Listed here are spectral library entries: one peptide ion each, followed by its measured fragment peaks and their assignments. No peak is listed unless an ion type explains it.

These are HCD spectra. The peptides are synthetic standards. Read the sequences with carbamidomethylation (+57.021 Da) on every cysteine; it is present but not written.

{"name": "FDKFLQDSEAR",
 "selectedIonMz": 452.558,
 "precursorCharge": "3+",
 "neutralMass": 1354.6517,
 "mzs": [120.081, 246.156, 462.231, 577.258, 175.119, 688.291, 391.198, 538.268, 244.129, 375.199, 373.187, 818.402, 229.130, 705.316, 965.470, 158.093, 233.165, 235.108, 520.256, 357.186, 314.098, 948.444, 263.103, 363.200, 261.160, 344.156, 444.217, 559.248, 560.235, 687.305, 651.351, 332.108, 244.094],
 "intensities": [100, 30, 26, 19, 14, 10, 10, 9, 8, 7, 7, 7, 7, 6, 5, 5, 4, 4, 4, 3, 3, 3, 2, 2, 2, 2, 2, 2, 2, 2, 2, 1, 1],
 "ann": ["immonium F", "y2", "y4", "y5", "y1", "y6-NH3", "b3", "b4", "internal-DK", "y3", "b3-H2O", "y7", "y2-NH3", "y6", "y8", "y1-NH3", "internal-FL-CO", "a2", "b4-H2O", "y3-H2O", "internal-DSE-H2O", "y8-NH3", "b2", "a3", "internal-FL", "y6-H2O++", "y4-H2O", "y5-H2O", "y5-NH3", "y6-H2O", "b5", "internal-DSE", "internal-QD"]}
Estimated confidence: very high

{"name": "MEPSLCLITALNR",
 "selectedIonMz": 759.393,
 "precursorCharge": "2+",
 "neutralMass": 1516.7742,
 "mzs": [629.351, 960.527, 574.329, 687.413, 1257.695, 800.497, 233.095, 1073.611, 1160.642, 261.090, 185.092, 280.165, 473.282, 458.206, 571.290, 298.175, 167.081, 402.245, 157.097, 274.121, 289.161, 175.118, 684.373, 387.205, 620.348, 620.842, 480.768, 272.134, 246.126, 943.499, 361.153, 1142.630, 540.250, 557.304, 427.164, 537.310, 558.253, 133.043, 445.172, 1240.678, 831.369],
 "intensities": [100, 91, 74, 69, 64, 55, 36, 35, 35, 30, 28, 26, 20, 17, 15, 15, 14, 12, 12, 10, 8, 8, 8, 7, 5, 5, 4, 4, 3, 3, 3, 3, 3, 3, 2, 2, 2, 2, 2, 2, 2],
 "ann": ["y11++", "y8", "y5", "y6", "y11", "y7", "a2", "y9", "y10", "b2", "internal-PS", "internal-PSL-H2O", "y4", "internal-PSLC", "internal-PSLCL", "internal-PSL", "internal-PS-H2O", "y3", "internal-PS-CO", "internal-LC", "y2", "y1", "internal-PSLCLI", "internal-LCL", "y11-H2O++", "y11-NH3++", "y8++", "y2-NH3", "internal-LC-CO", "y8-NH3", "internal-SLC", "y10-H2O", "b5-H2O", "y5-NH3", "b4-H2O", "y9++", "b5", "immonium C(cam)", "b4", "y11-NH3", "b7"]}
Estimated confidence: very high